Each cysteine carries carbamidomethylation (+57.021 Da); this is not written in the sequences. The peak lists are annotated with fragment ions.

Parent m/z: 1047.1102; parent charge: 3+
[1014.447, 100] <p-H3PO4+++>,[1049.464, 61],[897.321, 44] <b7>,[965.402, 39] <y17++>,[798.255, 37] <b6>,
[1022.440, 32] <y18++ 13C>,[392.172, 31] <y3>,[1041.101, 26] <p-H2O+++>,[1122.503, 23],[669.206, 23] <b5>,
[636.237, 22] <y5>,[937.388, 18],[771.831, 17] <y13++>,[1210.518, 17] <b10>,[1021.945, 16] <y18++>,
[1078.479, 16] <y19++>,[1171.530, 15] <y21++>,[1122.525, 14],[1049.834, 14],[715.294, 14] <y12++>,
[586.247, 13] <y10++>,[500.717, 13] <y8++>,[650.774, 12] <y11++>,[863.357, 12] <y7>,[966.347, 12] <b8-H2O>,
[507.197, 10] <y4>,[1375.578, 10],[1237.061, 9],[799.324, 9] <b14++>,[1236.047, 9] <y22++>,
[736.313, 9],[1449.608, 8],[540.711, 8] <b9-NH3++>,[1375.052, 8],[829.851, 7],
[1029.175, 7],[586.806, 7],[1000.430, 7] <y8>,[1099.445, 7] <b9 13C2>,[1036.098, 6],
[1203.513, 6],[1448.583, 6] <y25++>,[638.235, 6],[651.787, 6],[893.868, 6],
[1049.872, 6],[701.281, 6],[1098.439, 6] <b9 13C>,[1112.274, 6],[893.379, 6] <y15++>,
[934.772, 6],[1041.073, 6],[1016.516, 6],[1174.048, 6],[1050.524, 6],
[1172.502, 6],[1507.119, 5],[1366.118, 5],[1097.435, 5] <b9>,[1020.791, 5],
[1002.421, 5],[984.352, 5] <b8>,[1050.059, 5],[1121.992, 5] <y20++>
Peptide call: KDS(+79.97)EEEVSLLGSQDIEEGNHQVEDGCR
Chance of being right: 98%
Molecular formula: C122H196N37O56PS
Calculated monoisotopic mass: 3138.3085 Da
Error: +0.1 ppm
Intensity explained: 66%
Cleavages seen: 17 of 26
Source protein: V-type proton ATPase 116 kDa subunit a 2 (ATP6V0A2, Q9Y487)

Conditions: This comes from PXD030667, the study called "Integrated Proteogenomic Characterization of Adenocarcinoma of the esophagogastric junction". Source organism: Homo sapiens. The enzyme used for digestion was trypsin. The instrument was autoflex.